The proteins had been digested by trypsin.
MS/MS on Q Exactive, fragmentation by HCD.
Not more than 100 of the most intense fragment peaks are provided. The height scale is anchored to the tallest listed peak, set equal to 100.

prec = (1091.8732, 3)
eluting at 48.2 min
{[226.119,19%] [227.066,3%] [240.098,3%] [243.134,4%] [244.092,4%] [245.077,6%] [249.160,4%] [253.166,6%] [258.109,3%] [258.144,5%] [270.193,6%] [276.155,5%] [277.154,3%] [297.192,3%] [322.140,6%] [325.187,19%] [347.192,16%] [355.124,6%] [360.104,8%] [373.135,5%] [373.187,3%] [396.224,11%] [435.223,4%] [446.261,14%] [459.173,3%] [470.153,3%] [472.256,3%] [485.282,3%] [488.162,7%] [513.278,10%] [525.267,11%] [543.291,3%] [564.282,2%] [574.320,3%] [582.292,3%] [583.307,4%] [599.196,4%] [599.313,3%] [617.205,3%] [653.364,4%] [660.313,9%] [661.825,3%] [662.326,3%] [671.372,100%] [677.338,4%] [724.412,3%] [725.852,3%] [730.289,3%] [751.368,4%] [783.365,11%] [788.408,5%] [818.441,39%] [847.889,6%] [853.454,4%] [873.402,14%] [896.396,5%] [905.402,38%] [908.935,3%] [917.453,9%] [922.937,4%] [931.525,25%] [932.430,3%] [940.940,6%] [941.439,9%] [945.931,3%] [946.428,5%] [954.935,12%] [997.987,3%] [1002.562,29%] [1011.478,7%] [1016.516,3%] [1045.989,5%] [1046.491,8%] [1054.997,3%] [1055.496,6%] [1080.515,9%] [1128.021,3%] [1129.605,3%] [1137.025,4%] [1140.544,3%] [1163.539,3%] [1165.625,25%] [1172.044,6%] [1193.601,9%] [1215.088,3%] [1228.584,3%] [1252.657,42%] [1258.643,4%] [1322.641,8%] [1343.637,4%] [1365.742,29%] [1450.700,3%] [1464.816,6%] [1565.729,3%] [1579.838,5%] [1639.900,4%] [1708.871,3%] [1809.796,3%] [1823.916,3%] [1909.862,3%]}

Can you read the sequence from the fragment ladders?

The 3+ precursor at m/z 1091.8732 corresponds to a neutral mass of 3272.598 Da.

Series: y; read from: C-terminus; start: water plus a proton (19.018):
y2 276.155: +257.137 = possibly E + K, or R + T (order not shown)
y3 347.192: +71.037 = A
y4 446.261: +99.069 = V
y5 574.320: +128.059 = Q
y6 671.372: +97.052 = P
y7 818.441: +147.069 = F
y8 931.525: +113.084 = L/I
y9 1002.562: +71.037 = A
y10 1165.625: +163.063 = Y
y11 1252.657: +87.032 = S
y12 1365.742: +113.085 = L/I
y13 1464.816: +99.074 = V
y14 1579.838: +115.022 = D
y15 1708.871: +129.033 = E
y16 1823.916: +115.045 = D
The gap from the last y ion to the whole peptide (MH+) is 1449.69, which corresponds to a gap, left open

Series: b; read from: N-terminus; start: a proton (1.007):
b2 270.193: +269.186 = possibly L/I + R (order not shown)
b4 513.278: +243.085 = possibly D + Q, or E + N, or G + W (order not shown)
b5 660.313: +147.035 = M(+15.99)
b6 788.408: +128.095 = K
b7 917.453: +129.045 = E
b8 1080.515: +163.062 = Y
b9 1193.601: +113.086 = L/I
b10 1322.641: +129.040 = E
b11 1450.700: +128.059 = Q
b12 1565.729: +115.029 = D
b14 1809.796: +244.067 = possibly D + E (order not shown)

Putting the steps together: [269.186 Da][243.085 Da]M(ox)KEYLEQDEDVLSYALFPQVA[257.137 Da]. This is not a full sequence. L = Leu or Ile.

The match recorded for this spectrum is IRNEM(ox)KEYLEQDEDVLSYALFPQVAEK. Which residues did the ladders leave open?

269.186 Da is IR, whose residues add up to 269.185.
243.085 Da is NE, whose residues add up to 243.086.
257.137 Da is EK, whose residues add up to 257.138.
Calculated mass 3272.591 Da; observed 3272.598 Da.

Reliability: very high
Fragment ions: int(PQ) = 226.119 | int(DE-H2O) = 227.066 | int(EQ-H2O) = 240.098 | int(LE) = 243.134 | int(NE) = 244.092 | int(DE) = 245.077 | int(YL-CO) = 249.160 | b2-NH3 = 253.166 | int(EQ) = 258.109 | y2-H2O = 258.144 | b2 = 270.193 | y2 = 276.155 | int(YL) = 277.154 | int(SYA) = 322.140 | int(PQV) = 325.187 | y3 = 347.192 | int(EQD-H2O) = 355.124 | int(DED) = 360.104 | int(EQD) = 373.135 | int(FPQ) = 373.187 | int(PQVA) = 396.224 | int(LSYA) = 435.223 | y4 = 446.261 | int(DEDV) = 459.173 | int(FPQV) = 472.256 | a4 = 485.282 | int(QDED) = 488.162 | b4 = 513.278 | int(PQVAE) = 525.267 | y5 = 574.320 | y6-H2O = 653.364 | b5 = 660.313 | b10(2+) = 661.825 | b10(2+) 13C = 662.326 | y6 = 671.372 | b6-CH4SO = 724.412 | b11(2+) = 725.852 | b12(2+) = 783.365 | b6 = 788.408 | y7 = 818.441 | b13(2+) = 847.889 | b7-CH4SO = 853.454 | b14-H2O(2+) = 896.396 | b14(2+) = 905.402 | b7 = 917.453 | y8 = 931.525 | b15-H2O(2+) = 945.931 | b15-NH3(2+) = 946.428 | b15(2+) = 954.935 | y9 = 1002.562 | b16(2+) = 1011.478 | b8-CH4SO = 1016.516 | b17-H2O(2+) = 1045.989 | b17-H2O(2+) 13C = 1046.491 | b17(2+) = 1054.997 | b17(2+) 13C = 1055.496 | b8 = 1080.515 | b18-NH3(2+) = 1128.021 | b9-CH4SO = 1129.605 | b19-NH3(2+) = 1163.539 | y10 = 1165.625 | b19(2+) = 1172.044 | b9 = 1193.601 | b20(2+) = 1228.584 | y11 = 1252.657 | b10-CH4SO = 1258.643 | b10 = 1322.641 | y12 = 1365.742 | b11 = 1450.700 | y13 = 1464.816 | b12 = 1565.729 | y14 = 1579.838 | y15 = 1708.871 | b14 = 1809.796 | y16 = 1823.916